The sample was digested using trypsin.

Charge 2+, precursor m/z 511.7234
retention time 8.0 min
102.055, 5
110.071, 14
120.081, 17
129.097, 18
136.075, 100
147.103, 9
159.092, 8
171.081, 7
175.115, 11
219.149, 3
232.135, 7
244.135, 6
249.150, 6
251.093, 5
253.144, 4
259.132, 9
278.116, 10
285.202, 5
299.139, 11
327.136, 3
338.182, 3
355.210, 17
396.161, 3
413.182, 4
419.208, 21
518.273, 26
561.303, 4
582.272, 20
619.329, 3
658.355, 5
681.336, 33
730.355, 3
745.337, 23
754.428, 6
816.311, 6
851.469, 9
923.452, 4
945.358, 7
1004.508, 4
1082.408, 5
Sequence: GGYYYPM(+15.99)R (confidence 0.50); or GGYYYP(+15.99)MR (confidence 0.10)
These differ only in where the modification sits.
Observed mass: 1021.432 Da
What each peak is (first sequence): 136.075 -> imm. Y, 278.116 -> b(3), 355.210 -> y(3)-CH4SO, 419.208 -> y(3), 518.273 -> y(4)-CH4SO, 582.272 -> y(4), 681.336 -> y(5)-CH4SO, 745.337 -> y(5)